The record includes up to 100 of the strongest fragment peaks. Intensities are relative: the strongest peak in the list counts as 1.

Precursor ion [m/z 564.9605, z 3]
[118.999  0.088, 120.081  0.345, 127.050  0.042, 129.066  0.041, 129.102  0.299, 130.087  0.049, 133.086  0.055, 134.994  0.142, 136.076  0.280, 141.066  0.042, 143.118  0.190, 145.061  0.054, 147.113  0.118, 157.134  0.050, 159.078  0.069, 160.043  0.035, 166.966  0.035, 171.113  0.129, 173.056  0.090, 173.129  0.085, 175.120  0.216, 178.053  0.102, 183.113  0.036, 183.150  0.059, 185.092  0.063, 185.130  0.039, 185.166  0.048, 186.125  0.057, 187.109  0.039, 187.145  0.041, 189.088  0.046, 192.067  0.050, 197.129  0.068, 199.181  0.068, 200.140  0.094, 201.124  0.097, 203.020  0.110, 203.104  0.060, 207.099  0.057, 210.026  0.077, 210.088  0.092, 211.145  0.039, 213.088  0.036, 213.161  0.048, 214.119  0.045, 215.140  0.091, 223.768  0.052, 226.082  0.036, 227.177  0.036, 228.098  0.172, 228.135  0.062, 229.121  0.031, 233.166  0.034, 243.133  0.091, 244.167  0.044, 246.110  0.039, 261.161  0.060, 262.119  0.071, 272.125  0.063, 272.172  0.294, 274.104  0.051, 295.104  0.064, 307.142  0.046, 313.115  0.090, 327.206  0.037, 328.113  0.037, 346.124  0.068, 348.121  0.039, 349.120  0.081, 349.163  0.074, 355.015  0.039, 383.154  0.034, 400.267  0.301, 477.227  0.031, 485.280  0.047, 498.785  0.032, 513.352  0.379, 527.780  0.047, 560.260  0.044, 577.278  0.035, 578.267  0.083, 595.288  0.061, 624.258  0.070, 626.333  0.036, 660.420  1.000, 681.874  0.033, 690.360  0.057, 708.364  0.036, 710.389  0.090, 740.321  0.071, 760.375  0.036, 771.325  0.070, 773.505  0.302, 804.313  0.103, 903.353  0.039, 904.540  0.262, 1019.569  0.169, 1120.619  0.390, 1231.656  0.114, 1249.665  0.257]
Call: DGTGLETDMIFLKPR
Conf.: 0.99
Modifications: none
Bond coverage: 13 of 14
Protein: Nuclear polyadenylated RNA-binding protein 3 (NAB3, P38996)
Measured neutral mass: 1691.860 Da
Order not shown by the fragments: D1-G2
Peak assignments:
ion	m/z
y1	175.120
y2	272.172
y3	400.267
y4	513.352
y5	660.420
y6	773.505
y7	904.540
y8	1019.569
y9	1120.619
y10	1249.665
y11++	681.874
y12++	710.389
b2	173.056
b3	274.104
y10-H2O	1231.656
b4-H2O	313.115
b8-H2O	771.325
a2	145.061
a3	246.110
int GT-H2O	141.066
int GL-CO	143.118
int GT	159.078
int GL	171.113
int LE-CO	215.140
int IF-CO	233.166
int LE	243.133
int IF	261.161
int ETD-H2O	328.113
int ETD	346.124
int TDM	348.121
imm. F	120.081

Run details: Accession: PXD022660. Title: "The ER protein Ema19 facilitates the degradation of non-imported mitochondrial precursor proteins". Species in the dataset: Chlamydomonas reinhardtii and Saccharomyces cerevisiae. The study asks how the ER membrane protein Ema19 affects the fate of mitochondrial precursor proteins that fail to be imported in yeast. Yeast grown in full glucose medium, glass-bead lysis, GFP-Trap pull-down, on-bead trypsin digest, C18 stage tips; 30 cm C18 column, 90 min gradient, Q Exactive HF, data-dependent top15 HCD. Recorded for this sample: material: cell lysate; medium: full medium with 2% glucose; extract: GFP-Trap co-immunoprecipitation, on-bead tryptic digest. Cleaved with trypsin. The measurements were made on Q Exactive HF. Multiply charged fragments may be listed at their singly charged m/z, since the data were charge-deconvoluted.